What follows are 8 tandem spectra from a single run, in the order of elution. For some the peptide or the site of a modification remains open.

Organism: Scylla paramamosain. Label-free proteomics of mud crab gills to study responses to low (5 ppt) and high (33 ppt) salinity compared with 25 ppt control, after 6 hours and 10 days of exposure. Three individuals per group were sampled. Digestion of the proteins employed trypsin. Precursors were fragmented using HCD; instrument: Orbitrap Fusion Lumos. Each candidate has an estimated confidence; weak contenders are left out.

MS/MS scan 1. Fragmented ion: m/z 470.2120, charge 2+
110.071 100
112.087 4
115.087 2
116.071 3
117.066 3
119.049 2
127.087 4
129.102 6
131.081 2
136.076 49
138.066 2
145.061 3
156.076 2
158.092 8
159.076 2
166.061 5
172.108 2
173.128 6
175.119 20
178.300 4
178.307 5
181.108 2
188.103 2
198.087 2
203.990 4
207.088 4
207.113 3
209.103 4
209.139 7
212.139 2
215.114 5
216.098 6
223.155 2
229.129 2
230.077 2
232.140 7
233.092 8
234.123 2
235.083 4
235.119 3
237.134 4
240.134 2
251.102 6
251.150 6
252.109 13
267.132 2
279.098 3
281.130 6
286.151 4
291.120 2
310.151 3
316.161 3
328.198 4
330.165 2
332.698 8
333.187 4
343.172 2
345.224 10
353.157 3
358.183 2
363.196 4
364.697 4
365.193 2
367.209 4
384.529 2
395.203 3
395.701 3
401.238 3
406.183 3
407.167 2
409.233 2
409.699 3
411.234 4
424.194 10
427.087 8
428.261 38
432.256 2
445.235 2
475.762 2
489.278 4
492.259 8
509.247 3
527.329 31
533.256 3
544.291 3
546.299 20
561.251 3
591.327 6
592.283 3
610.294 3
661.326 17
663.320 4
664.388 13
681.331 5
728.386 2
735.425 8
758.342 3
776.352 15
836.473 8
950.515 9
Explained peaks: 175.119 = y1, 333.187 = y3, 432.256 = y4, 489.278 = y5, 546.299 = y6, 661.326 = y7, 776.352 = y8, 279.098 = b2, 158.092 = y1-NH3, 229.129 = y2-NH3, 316.161 = y3-NH3, 758.342 = y8-H2O, 251.102 = a2, 230.077 = DGG internal, 112.087 = R-NH3 immonium, 136.076 = Y immonium
ID: YDDGGVSAR
Probability correct: 99%

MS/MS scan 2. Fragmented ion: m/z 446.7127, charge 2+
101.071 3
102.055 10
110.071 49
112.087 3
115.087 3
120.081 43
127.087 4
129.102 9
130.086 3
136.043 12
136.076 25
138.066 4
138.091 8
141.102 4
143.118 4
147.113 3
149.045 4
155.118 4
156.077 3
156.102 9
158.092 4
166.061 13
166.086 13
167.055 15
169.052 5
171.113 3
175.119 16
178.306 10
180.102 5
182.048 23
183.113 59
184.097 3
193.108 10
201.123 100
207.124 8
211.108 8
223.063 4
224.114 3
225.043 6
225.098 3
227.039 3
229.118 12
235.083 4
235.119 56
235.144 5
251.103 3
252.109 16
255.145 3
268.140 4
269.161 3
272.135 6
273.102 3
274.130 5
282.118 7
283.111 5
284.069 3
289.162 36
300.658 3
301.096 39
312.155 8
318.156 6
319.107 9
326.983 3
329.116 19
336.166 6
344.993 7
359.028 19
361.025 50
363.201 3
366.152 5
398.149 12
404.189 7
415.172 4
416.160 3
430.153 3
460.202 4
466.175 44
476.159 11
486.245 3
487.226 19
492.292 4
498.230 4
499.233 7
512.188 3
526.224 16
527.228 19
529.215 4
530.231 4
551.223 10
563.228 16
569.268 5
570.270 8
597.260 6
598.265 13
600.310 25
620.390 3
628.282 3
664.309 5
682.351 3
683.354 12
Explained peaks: 175.119 = y1, 289.162 = y2, 404.189 = y3, 551.223 = y4, 664.309 = y5, 229.118 = b2, 158.092 = y1-NH3, 272.135 = y2-NH3, 487.226 = y4-CH4SO, 600.310 = y5-CH4SO, 211.108 = b2-H2O, 201.123 = a2, 112.087 = R-NH3 immonium
ID: DLLM[Oxidation]DNR
Probability correct: 80%

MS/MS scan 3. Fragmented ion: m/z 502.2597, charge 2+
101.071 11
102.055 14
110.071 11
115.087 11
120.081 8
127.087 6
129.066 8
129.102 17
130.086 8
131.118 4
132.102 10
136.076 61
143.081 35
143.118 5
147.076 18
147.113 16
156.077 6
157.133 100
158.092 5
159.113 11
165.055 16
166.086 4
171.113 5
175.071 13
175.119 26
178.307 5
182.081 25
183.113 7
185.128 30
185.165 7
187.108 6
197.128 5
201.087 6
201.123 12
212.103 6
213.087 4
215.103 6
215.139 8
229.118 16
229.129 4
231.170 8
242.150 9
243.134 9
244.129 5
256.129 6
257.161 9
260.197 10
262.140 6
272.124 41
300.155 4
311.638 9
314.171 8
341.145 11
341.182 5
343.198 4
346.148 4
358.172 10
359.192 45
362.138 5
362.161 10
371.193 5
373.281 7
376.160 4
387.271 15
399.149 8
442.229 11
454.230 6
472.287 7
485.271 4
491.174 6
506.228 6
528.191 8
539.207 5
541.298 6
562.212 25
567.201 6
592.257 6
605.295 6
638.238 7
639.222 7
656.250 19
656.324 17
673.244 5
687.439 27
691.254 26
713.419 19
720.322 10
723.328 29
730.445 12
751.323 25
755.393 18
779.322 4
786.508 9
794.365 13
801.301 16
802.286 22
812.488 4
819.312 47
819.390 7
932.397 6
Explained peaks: 147.113 = y1, 262.140 = y2, 359.192 = y3, 506.228 = y4, 605.295 = y5, 720.322 = y6, 819.390 = y7, 185.128 = b2, 129.102 = y1-H2O, 130.086 = y1-NH3, 244.129 = y2-H2O, 341.182 = y3-H2O, 442.229 = y4-CH4SO, 541.298 = y5-CH4SO, 656.324 = y6-CH4SO, 755.393 = y7-CH4SO, 157.133 = a2
ID: ALVDVM[Oxidation]PDK
Probability correct: 98%

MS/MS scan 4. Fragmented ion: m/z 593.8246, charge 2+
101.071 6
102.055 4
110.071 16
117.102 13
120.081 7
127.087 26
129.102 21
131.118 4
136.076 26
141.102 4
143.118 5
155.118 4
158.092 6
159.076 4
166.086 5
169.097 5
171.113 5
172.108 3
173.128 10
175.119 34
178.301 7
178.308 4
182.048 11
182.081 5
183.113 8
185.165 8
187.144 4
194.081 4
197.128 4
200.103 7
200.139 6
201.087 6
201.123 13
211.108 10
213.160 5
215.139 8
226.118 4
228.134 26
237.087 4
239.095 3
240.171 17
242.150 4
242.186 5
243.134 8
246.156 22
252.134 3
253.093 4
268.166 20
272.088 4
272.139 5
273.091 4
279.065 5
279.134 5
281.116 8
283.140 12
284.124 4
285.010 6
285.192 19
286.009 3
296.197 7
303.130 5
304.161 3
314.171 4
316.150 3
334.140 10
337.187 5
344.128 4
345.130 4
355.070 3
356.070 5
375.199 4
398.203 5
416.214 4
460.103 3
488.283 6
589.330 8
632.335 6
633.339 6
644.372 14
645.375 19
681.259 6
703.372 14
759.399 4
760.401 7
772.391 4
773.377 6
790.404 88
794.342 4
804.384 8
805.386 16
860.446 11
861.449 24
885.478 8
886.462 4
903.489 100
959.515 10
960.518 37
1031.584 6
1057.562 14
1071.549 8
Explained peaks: 175.119 = y1, 304.161 = y2, 644.372 = y5, 759.399 = y6, 860.446 = y7, 959.515 = y8, 228.134 = b2, 158.092 = y1-NH3, 211.108 = b2-NH3, 200.139 = a2, 101.071 = Q immonium, 102.055 = E immonium
ID: VQVTDLQVER
Probability correct: 90%

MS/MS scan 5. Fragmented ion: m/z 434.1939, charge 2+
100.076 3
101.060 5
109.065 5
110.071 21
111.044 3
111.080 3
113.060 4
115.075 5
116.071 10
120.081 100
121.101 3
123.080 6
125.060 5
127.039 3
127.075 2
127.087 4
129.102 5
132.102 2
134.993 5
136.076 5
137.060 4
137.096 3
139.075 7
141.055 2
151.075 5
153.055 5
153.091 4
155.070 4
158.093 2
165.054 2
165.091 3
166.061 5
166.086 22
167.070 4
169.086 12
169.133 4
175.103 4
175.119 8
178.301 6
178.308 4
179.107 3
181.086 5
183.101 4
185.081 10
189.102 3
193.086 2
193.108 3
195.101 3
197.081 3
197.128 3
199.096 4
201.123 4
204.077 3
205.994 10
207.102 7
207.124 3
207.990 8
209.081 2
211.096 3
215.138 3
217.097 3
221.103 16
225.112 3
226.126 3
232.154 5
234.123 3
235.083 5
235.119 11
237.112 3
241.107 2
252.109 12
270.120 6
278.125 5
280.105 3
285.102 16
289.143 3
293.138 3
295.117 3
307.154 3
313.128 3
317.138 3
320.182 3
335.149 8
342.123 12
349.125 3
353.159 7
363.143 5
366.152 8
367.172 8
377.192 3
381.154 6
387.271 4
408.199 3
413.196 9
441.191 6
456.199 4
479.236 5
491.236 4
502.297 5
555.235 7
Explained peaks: 166.086 = y1, 285.102 = b2, 342.123 = b3, 441.191 = b4, 555.235 = b5, 221.103 = b2-CH4SO, 278.125 = b3-CH4SO, 377.192 = b4-CH4SO, 491.236 = b5-CH4SO, 413.196 = a4, 408.199 = HGVN internal, 110.071 = H immonium, 120.081 = F immonium
ID: M[Oxidation]HGVNFF
Probability correct: 55%

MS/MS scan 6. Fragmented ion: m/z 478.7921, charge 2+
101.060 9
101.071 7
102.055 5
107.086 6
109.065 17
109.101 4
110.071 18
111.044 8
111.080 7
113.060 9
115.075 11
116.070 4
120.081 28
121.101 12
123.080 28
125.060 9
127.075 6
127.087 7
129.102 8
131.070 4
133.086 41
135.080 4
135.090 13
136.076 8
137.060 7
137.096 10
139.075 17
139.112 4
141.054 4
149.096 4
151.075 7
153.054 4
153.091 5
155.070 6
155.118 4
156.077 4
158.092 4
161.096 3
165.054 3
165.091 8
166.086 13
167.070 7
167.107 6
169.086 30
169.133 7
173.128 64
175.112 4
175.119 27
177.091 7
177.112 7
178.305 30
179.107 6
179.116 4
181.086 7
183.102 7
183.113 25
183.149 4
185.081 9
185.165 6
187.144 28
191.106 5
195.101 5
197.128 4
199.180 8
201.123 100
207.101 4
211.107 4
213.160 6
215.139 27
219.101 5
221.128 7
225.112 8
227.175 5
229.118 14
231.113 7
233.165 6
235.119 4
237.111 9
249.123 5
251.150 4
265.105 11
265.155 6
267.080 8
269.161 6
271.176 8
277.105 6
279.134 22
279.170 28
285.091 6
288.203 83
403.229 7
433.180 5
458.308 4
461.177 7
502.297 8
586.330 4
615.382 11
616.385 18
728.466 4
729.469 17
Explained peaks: 175.119 = y1, 288.203 = y2, 403.229 = y3, 502.297 = y4, 615.382 = y5, 728.466 = y6, 229.118 = b2, 158.092 = y1-NH3, 271.176 = y2-NH3, 211.107 = b2-H2O, 102.055 = a1, 201.123 = a2
ID: EVILVDIR
Probability correct: 99%

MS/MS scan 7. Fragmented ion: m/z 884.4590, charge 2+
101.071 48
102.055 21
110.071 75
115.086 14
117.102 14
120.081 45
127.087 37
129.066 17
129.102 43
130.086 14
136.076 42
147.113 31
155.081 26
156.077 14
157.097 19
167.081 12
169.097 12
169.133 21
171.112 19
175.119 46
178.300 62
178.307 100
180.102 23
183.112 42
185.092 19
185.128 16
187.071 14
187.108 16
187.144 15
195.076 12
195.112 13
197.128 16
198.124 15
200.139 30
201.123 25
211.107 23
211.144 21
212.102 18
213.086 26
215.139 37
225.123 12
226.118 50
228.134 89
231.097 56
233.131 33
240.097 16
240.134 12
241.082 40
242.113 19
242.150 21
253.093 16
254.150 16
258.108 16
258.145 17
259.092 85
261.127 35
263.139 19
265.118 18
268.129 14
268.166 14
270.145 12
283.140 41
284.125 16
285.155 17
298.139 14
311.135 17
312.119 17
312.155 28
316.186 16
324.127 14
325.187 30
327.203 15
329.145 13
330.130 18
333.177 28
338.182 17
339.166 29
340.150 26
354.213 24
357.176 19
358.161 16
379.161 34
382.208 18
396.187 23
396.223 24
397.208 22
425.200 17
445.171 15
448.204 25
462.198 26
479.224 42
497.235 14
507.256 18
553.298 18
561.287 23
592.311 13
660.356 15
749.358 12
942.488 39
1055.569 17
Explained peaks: 147.113 = y1, 333.177 = y3, 448.204 = y4, 561.287 = y5, 660.356 = y6, 942.488 = y9, 1055.569 = y10, 259.092 = b2, 358.161 = b3, 129.102 = y1-H2O, 130.086 = y1-NH3, 258.145 = y2-H2O, 241.082 = b2-H2O, 340.150 = b3-H2O, 102.055 = a1, 231.097 = a2, 101.071 = Q immonium
ID: EEVQVQLGPQVLDGEK
Probability correct: 99%

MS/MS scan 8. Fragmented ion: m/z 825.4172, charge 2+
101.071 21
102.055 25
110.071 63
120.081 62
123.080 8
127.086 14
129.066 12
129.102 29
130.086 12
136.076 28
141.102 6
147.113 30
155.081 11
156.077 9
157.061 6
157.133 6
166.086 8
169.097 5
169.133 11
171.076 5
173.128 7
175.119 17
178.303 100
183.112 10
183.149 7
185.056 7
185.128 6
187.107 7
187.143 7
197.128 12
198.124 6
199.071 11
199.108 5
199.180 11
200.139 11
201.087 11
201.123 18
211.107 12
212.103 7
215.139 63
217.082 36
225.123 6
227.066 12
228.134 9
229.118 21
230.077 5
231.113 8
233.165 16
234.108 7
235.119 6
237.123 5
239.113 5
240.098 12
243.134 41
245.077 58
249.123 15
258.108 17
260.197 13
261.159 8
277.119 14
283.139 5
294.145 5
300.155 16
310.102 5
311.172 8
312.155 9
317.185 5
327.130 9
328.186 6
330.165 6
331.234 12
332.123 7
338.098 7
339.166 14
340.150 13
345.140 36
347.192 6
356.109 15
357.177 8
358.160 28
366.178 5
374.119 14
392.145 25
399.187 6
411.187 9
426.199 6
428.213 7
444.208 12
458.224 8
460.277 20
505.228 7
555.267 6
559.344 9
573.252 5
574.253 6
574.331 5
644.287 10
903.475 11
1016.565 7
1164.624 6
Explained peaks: 147.113 = y1, 260.197 = y2, 331.234 = y3, 460.277 = y4, 559.344 = y5, 903.475 = y8, 1016.565 = y9, 243.134 = b2, 358.160 = b3, 129.102 = y1-H2O, 130.086 = y1-NH3, 225.123 = b2-H2O, 340.150 = b3-H2O, 215.139 = a2, 330.165 = a3, 300.155 = VEA internal, 327.130 = SEQ-H2O internal, 339.166 = EQV-H2O internal, 345.140 = SEQ internal, 356.109 = EDE-H2O internal, 357.177 = EQV internal, 374.119 = EDE internal, 392.145 = DEF internal, 428.213 = QVEA internal, 444.208 = SEQV internal, 458.224 = LSEQ internal, 505.228 = DEFL internal, 101.071 = Q immonium, 102.055 = E immonium, 120.081 = F immonium
ID: LEDEFLSEQVEAIK
Probability correct: 99%